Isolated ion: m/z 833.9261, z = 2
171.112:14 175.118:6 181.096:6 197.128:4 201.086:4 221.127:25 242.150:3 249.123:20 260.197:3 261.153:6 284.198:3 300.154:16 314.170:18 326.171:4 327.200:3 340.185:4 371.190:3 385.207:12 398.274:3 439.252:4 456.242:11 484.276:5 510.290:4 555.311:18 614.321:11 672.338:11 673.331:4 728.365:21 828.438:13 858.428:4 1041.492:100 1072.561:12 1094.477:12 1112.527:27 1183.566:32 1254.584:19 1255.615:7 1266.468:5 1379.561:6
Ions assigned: y(1)+ +R 175.118, y(5)+ 614.321, y(6)+ +N 728.365, y(9)+ +PTD 1041.492, y(10)+ +A 1112.527, y(11)+ +A 1183.566, b(2)+ +VA 171.112, b(3)+ +E 300.154, b(5)+ +LA 484.276, b(6)+ +A 555.311, internal-AE 201.086, internal-AEL 314.170, internal-PEV 326.171, internal-LAAA 327.200, internal-AELA 385.207
Call: VAELAAAPTDNPEVNR
Confidence: near certain, 99%
Alternatives: none
Chemical formula: C70H115N21O26 | Theoretical neutral mass: 1665.8322 Da | Precursor error: +3.3 ppm | Cleavages seen: 8 of 15 | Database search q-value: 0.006 | Neutral mass: 1665.838 Da | Cleavage: one end was not made by the enzyme

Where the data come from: Digestion enzyme: trypsin. Data acquired on Q Exactive.